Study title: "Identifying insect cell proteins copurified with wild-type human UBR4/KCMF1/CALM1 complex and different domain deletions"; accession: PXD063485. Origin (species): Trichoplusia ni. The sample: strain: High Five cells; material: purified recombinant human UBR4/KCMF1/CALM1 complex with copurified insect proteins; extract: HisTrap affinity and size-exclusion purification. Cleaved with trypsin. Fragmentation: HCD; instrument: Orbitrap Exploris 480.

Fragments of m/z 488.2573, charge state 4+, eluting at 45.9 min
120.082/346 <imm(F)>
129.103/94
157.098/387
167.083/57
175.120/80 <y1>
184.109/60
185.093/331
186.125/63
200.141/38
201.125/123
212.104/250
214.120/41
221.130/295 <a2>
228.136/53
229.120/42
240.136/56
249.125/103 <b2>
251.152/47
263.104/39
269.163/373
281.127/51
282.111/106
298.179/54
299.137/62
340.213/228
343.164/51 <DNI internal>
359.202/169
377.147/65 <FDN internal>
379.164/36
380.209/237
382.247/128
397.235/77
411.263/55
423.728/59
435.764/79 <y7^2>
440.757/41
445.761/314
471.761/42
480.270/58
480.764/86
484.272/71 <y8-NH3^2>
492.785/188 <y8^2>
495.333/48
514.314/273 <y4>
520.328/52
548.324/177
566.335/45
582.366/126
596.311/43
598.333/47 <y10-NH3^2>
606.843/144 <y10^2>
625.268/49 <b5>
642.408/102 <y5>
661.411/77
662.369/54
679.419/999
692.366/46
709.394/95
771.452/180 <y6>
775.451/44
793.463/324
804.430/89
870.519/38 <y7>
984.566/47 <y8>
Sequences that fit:
1) TFFDNIDLNVEKPNKR	confident, 99%
Elemental formula: C87H136N24O27
Monoisotopic mass: 1949.0007 Da
Precursor error: -0.3 ppm
Share of listed intensity explained: 26%
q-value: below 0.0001
Protein: Kinesin-like protein KIF20B isoform X1 (LOC113499871, A0A7E5W7P1)
Protein positions: 1083-1098
Taxon: Trichoplusia ni
Precursor neutral mass: 1949.000 Da
Stretches of unproven order: T1-F2, F3-N5, D7-L8, P13-K15